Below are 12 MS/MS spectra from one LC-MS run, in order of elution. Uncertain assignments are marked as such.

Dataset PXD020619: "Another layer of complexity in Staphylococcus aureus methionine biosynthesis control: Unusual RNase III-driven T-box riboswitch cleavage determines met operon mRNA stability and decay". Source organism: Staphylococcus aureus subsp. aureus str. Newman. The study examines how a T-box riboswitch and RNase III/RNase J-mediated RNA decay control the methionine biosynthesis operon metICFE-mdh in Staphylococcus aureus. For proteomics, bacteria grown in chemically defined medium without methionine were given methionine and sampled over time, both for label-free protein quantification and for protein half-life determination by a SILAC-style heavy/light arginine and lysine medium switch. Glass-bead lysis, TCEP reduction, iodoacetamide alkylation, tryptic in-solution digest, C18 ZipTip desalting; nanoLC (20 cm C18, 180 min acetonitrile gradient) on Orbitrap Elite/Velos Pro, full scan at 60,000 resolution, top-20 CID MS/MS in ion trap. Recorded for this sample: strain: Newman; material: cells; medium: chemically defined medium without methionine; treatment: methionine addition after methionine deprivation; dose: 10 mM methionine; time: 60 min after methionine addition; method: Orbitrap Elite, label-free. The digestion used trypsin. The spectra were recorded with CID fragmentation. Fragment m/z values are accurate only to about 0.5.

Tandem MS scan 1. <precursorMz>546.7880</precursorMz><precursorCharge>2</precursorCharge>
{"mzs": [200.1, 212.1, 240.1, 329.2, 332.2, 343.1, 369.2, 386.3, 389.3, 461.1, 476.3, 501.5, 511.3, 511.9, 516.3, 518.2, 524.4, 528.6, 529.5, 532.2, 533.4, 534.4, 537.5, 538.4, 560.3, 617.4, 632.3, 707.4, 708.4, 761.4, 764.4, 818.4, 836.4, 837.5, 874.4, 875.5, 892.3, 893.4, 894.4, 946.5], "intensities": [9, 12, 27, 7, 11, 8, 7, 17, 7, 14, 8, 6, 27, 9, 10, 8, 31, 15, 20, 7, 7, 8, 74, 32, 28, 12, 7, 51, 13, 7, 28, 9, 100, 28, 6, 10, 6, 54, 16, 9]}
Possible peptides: no peptide assigned
Measured neutral mass: 1091.561 Da

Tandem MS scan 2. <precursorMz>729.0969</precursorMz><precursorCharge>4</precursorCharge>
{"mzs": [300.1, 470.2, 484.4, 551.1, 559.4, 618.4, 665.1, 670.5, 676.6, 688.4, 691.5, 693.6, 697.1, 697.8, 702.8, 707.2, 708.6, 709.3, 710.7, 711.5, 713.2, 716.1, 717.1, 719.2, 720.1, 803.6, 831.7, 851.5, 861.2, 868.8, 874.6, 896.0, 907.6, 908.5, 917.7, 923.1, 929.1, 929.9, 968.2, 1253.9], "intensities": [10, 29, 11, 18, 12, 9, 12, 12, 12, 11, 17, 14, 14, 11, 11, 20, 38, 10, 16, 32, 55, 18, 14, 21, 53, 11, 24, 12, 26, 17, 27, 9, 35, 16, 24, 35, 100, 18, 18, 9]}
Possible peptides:
1. KYEGKDQETIDNEM[+15.9949]DHFKPTETLK picked at isotope +1 - probable, 95%
Mods: oxidation on M14 | Elemental formula: C125H194N32O46S | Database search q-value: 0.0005 | Protein's organism: Staphylococcus aureus | Measured neutral mass: 2912.358 Da (M+1 peak)
Identified fragments: 551.1 is y9^2; 688.4 is y6; 711.5 is b12^2; 803.6 is y13^2; 831.7 is y21^3; 851.5 is b21^3; 861.2 is y14^2; 874.6 is y22^3; 917.7 is y15^2; 929.1 is y23^3; 968.2 is y16^2

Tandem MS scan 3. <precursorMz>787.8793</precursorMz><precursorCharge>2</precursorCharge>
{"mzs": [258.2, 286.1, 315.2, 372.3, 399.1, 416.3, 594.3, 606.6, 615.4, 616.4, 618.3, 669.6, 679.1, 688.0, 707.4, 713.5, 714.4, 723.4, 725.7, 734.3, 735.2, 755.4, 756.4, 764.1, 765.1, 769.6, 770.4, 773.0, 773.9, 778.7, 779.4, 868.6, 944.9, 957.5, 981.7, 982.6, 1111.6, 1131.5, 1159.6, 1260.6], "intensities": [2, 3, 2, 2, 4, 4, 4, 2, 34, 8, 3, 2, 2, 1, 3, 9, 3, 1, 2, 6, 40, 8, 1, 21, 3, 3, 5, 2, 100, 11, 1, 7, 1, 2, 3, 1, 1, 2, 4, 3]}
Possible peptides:
1. M[+15.9949]AT[-18.0106]YEILHSDTPAK - possible, 45%
2. M[+15.9949]ATYE[-18.0106]ILHSDTPAK - possible, 40%
These differ only in where the modification sits.
Protein's organism: Staphylococcus aureus | Measured neutral mass: 1573.744 Da
Identified fragments for the first candidate: 315.2 is y3; 416.3 is y4; 594.3 is b5; 618.3 is y6; 707.4 is b6; 755.4 is y7; 756.4 is y7+i; 778.7 is precursor-H2O^2; 868.6 is y8; 957.5 is b8; 981.7 is y9; 982.6 is y9+i; 1159.6 is b10; 1260.6 is b11

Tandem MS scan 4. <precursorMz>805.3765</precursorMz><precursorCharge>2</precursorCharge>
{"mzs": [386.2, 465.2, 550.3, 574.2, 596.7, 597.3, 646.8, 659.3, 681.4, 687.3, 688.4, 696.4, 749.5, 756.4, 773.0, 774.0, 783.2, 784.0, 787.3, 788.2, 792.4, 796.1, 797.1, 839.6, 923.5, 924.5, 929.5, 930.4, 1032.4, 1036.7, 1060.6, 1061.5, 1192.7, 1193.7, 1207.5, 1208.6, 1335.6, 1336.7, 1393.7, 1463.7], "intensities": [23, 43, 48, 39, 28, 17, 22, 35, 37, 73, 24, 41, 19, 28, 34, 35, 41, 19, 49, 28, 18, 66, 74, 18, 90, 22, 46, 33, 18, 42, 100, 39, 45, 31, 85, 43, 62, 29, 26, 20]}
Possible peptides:
1. M[+15.9949]SQT[-18.0106]QINQMFQQK - possible, 55%
2. M[+15.9949]S[-18.0106]QTQINQMFQQK - unlikely, 30%
These differ only in where the modification sits.
Protein's organism: Staphylococcus aureus | Measured neutral mass: 1608.738 Da
Identified fragments for the first candidate: 386.2 is y3-NH3; 550.3 is y4; 574.2 is b5; 681.4 is y5; 687.3 is b6; 688.4 is b6+i; 792.4 is y6-NH3; 796.1 is precursor-H2O^2; 923.5 is y7; 924.5 is y7+i; 929.5 is b8; 930.4 is b8+i; 1032.4 is a9; 1036.7 is y8; 1060.6 is b9; 1061.5 is b9+i; 1207.5 is b10; 1208.6 is b10+i; 1335.6 is b11; 1336.7 is b11+i; 1463.7 is b12

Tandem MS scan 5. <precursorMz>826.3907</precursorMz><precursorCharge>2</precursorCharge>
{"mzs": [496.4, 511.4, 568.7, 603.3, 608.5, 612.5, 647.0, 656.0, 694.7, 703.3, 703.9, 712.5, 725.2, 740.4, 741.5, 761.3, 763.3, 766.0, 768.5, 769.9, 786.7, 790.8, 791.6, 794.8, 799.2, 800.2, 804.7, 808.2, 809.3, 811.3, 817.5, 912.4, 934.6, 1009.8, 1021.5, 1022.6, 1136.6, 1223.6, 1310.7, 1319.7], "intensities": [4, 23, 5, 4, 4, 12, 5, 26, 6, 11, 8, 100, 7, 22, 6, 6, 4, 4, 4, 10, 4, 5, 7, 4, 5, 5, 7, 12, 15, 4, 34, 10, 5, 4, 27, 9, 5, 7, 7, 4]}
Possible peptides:
1. LDISSDSH[+57.0215]PFYTGR - probable, 90%
Mods: carbamidomethylation on H8 | Elemental formula: C72H106N20O25 | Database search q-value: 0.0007 | Protein's organism: Staphylococcus aureus | Measured neutral mass: 1650.767 Da
Identified fragments: 496.4 is y4; 511.4 is y8^2; 568.7 is y9^2; 612.5 is y10^2; 656.0 is y11^2; 703.3 is y12-H2O^2; 712.5 is y12^2; 740.4 is y6; 741.5 is y6+i; 769.9 is y13^2; 817.5 is precursor-H2O^2; 912.4 is b8; 934.6 is y7; 1021.5 is y8; 1022.6 is y8+i; 1136.6 is y9; 1223.6 is y10; 1310.7 is y11; 1319.7 is b11

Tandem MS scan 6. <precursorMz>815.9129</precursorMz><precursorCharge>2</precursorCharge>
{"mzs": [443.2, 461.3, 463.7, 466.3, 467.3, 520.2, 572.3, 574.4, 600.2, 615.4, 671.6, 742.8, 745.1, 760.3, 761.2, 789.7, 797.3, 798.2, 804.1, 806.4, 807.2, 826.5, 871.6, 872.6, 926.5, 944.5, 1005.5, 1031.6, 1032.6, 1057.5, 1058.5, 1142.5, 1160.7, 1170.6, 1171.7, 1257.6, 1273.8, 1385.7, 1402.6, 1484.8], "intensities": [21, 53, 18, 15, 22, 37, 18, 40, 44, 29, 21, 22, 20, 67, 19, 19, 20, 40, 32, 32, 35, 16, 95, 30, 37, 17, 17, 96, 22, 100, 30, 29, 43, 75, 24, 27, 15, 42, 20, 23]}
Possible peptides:
1. M[+15.9949]VE[-18.0106]LEC[+57.0215]PSIISQVK - likely, 80%
Measured neutral mass: 1629.811 Da
Identified fragments: 443.2 is a4; 461.3 is y4; 572.3 is a5; 574.4 is y5; 600.2 is b5; 760.3 is b6; 761.2 is b6+i; 807.2 is precursor-H2O^2; 871.6 is y8; 872.6 is y8+i; 944.5 is b8; 1031.6 is y9; 1032.6 is y9+i; 1057.5 is b9; 1058.5 is b9+i; 1160.7 is y10; 1170.6 is b10; 1171.7 is b10+i; 1257.6 is b11; 1273.8 is y11; 1385.7 is b12; 1484.8 is b13

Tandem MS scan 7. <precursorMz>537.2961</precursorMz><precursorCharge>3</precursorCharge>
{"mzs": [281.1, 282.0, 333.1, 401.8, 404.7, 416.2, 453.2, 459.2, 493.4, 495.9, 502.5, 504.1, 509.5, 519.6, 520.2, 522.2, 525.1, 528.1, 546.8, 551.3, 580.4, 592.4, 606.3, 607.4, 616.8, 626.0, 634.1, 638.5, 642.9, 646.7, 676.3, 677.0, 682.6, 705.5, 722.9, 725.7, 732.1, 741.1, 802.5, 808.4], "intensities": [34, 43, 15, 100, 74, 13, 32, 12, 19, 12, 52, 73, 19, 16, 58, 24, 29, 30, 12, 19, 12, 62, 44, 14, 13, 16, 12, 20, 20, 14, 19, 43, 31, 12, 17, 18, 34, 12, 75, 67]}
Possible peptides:
1. [+57.0215]-SLAHNIDPIFQIGK - likely, 65%
Measured neutral mass: 1608.866 Da
Identified fragments: 401.8 is y7^2; 404.7 is b7^2; 453.2 is b8^2; 459.2 is y8^2; 580.4 is b5; 592.4 is y5; 638.5 is b11-H2O^2; 677.0 is y12^2; 705.5 is y6; 802.5 is y7; 808.4 is b7

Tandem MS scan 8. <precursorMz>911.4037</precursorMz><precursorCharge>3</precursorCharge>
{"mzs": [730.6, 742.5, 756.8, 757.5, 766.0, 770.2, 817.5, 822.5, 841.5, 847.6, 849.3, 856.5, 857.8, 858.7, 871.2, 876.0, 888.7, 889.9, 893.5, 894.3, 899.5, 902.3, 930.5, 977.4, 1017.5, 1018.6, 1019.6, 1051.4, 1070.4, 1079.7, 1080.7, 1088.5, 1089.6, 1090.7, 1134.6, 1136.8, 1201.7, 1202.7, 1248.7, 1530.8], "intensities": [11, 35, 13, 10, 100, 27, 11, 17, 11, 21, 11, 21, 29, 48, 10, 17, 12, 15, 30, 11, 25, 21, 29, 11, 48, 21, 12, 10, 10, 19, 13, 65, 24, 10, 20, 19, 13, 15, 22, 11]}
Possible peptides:
1. QSLMGGGFQIDNPNAIASC[+57.0215]GC[+57.0215]GSSFR picked at isotope +1 - likely, 80%
Measured neutral mass: 2731.189 Da (M+1 peak)
Identified fragments: 730.6 is b14^2; 742.5 is y14^2; 766.0 is b15^2; 822.5 is b16^2; 849.3 is b17-H2O^2; 930.5 is y8; 1017.5 is y9; 1018.6 is y9+i; 1051.4 is y19^2; 1079.7 is y20^2; 1088.5 is y10; 1089.6 is y10+i; 1134.6 is b11; 1136.8 is y22^2; 1201.7 is y11; 1248.7 is b12; 1530.8 is b15

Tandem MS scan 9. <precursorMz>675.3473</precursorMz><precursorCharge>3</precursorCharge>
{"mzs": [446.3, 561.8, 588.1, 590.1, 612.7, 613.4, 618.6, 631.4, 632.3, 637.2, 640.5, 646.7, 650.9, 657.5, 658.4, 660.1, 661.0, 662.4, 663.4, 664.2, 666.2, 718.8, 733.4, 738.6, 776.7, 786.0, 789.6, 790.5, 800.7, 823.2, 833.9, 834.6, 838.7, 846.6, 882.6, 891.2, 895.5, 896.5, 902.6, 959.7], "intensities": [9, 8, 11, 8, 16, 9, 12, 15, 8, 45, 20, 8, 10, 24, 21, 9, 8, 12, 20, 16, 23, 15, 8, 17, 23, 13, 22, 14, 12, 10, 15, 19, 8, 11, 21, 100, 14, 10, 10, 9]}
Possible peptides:
1. DKNDDIVHQILTE[+57.0215]GLEK - possible, 40%
2. DKNDDIVH[+57.0215]QILTEGLEK - unlikely, 25%
3. DKNDDIVHQILTEGLE[+57.0215]K - unlikely, 10%
These differ only in where the modification sits.
Measured neutral mass: 2023.020 Da
Identified fragments for the first candidate: 446.3 is y4; 590.1 is b10^2; 637.2 is y16^3; 646.7 is b11^2; 662.4 is y11^2; 733.4 is y6; 776.7 is y13^2; 800.7 is b7; 846.6 is y7; 891.2 is y15^2; 959.7 is y8

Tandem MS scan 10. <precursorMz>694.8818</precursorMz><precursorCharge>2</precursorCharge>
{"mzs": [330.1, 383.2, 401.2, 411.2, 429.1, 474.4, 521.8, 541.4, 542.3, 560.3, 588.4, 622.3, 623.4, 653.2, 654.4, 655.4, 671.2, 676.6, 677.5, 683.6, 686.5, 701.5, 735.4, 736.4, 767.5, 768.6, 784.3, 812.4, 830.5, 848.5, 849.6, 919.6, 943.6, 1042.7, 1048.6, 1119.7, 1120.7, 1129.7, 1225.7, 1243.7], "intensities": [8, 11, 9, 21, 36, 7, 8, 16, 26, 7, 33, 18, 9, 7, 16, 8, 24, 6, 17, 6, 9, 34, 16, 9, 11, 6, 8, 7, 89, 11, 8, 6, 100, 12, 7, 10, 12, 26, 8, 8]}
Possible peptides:
1. [+57.0215]-VLAEALINEGFR - likely, 70%
Measured neutral mass: 1387.749 Da
Identified fragments: 541.4 is b5; 560.3 is y10^2; 622.3 is y5; 623.4 is y5+i; 654.4 is b6; 655.4 is b6+i; 735.4 is y6; 736.4 is y6+i; 767.5 is b7; 768.6 is b7+i; 830.5 is y7-H2O; 848.5 is y7; 919.6 is y8; 1048.6 is y9; 1119.7 is y10

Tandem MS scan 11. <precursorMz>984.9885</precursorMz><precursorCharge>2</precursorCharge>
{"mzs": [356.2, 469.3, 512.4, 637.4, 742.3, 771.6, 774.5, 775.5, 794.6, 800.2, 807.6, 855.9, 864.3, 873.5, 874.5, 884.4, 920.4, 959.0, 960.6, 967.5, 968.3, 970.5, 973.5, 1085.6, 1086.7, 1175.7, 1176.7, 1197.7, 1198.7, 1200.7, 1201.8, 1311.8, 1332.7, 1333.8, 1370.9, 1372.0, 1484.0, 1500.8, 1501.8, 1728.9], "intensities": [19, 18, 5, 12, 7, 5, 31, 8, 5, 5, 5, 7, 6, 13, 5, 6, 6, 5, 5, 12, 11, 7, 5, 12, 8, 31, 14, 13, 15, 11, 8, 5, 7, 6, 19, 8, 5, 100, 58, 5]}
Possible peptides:
1. TTDILNISEEQ[+0.9840]LVDYSK - possible, 50%
Measured neutral mass: 1967.962 Da
Identified fragments: 512.4 is y4; 771.6 is b7; 970.5 is b9-NH3; 1198.7 is y10; 1311.8 is y11

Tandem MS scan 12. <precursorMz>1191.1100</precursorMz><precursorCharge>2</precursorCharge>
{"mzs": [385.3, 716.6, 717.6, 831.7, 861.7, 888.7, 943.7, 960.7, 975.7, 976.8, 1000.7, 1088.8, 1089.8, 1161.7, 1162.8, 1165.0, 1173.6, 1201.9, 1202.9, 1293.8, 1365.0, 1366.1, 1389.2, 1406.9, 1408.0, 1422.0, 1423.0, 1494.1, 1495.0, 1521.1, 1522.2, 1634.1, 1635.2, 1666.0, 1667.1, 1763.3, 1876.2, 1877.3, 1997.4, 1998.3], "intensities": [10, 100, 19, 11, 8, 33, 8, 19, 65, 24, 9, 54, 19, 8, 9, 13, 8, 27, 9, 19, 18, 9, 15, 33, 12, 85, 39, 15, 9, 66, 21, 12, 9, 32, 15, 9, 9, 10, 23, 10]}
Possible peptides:
1. GYN[+0.9840]AVNQIVGYLLSGDPAYIPR - unlikely, 35%
2. GYNAVNQ[+0.9840]IVGYLLSGDPAYIPR - unlikely, 30%
3. GYNAVN[+0.9840]QIVGYLLSGDPAYIPR - unlikely, 25%
These differ only in where the modification sits.
Protein's organism: Staphylococcus aureus | Measured neutral mass: 2380.205 Da
Identified fragments for the first candidate: 385.3 is y3; 716.6 is y6; 717.6 is y6+i; 831.7 is y7; 861.7 is b8; 888.7 is y8; 943.7 is b9-NH3; 960.7 is b9; 975.7 is y9; 976.8 is y9+i; 1000.7 is b10-NH3; 1088.8 is y10; 1089.8 is y10+i; 1162.8 is y21^2 or b11-H2O; 1201.9 is y11; 1202.9 is y11+i; 1293.8 is b12; 1365.0 is y12; 1366.1 is y12+i; 1406.9 is b13; 1408.0 is b13+i; 1422.0 is y13; 1423.0 is y13+i; 1494.1 is b14; 1495.0 is b14+i; 1521.1 is y14; 1522.2 is y14+i; 1634.1 is y15; 1635.2 is y15+i; 1666.0 is b16; 1667.1 is b16+i; 1763.3 is b17; 1876.2 is y17; 1877.3 is y17+i